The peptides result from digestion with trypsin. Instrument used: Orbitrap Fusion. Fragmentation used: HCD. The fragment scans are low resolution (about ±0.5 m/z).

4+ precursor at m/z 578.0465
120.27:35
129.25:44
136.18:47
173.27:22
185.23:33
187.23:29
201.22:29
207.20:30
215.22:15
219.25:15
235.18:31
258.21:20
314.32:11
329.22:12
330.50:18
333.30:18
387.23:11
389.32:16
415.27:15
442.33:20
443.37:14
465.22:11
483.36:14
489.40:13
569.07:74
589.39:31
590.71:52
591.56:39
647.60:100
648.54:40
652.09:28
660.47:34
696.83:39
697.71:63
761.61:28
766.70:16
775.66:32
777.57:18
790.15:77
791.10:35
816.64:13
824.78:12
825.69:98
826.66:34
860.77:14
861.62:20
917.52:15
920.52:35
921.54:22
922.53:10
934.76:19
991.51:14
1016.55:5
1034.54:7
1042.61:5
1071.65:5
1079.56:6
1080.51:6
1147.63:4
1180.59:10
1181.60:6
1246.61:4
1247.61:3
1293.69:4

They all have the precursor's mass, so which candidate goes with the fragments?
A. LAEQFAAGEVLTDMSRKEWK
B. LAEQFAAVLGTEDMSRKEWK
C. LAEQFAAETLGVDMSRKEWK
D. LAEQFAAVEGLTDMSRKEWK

Candidate A.

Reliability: high
Peak identities: 333.30 = y2 +WK, 1079.56 = y8, 1180.59 = y9 +T, 1293.69 = y10 +L, 647.60 = y10²⁺, 696.83 = y11²⁺ +V, 465.22 = y11³⁺, 761.61 = y12²⁺ +E, 790.15 = y13²⁺ +G, 825.69 = y14²⁺ +A, 934.76 = y16²⁺ +FA, 185.23 = b2 +LA, 314.32 = b3 +E, 442.33 = b4 +Q, 589.39 = b5 +F, 660.47 = b6 +A, 917.52 = b9 +AGE, 1016.55 = b10 +V, 860.77 = b16²⁺, 129.25 = y1-H2O, 590.71 = y4 or y9²⁺, 816.64 = y14-H2O²⁺ or y6-NH3, 120.27 = Imm-F, 1181.60 = y9 isotope